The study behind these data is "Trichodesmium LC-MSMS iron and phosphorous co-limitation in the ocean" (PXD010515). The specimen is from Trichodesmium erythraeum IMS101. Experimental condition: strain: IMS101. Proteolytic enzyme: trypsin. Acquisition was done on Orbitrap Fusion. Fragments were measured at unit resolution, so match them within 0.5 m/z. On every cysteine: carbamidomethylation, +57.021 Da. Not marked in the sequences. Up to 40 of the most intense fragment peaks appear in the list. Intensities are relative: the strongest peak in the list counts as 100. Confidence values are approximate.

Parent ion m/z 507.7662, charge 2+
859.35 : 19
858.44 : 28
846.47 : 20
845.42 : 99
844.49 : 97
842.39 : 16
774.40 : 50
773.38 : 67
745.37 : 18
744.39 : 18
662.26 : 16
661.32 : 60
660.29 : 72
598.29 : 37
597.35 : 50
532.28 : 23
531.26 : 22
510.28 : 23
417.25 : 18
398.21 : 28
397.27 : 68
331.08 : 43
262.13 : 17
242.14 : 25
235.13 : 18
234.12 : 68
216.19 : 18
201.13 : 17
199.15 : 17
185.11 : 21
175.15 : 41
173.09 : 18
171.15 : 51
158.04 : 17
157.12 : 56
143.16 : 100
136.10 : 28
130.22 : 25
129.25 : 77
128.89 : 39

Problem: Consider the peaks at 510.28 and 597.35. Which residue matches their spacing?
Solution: It works out to 87.07, which fits serine (S) (residue mass 87.03).

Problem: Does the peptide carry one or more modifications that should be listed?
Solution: No, there is none to report.

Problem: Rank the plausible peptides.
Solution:
  GVNFSIYSK [confident]

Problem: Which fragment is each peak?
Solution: y2 at 234.12, y3 at 397.27, y4 at 510.28, y5 at 597.35, y6 at 744.39, y7 at 858.44, b2 at 157.12, y2-H2O at 216.19, a2 or y1-H2O at 129.25, Imm-Y at 136.10, y7 isotope at 859.35

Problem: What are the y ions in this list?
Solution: y2, y3, y4, y5, y6 and y7.

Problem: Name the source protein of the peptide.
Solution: Glycogen debranching enzyme GlgX (Tery_1895, Q114C4), residues 23 to 31.

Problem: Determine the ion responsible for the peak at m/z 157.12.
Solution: The peak at m/z 157.12 belongs to b2, i.e. the first 2 residues (GV), charge 1+.

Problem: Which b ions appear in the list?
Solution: b2.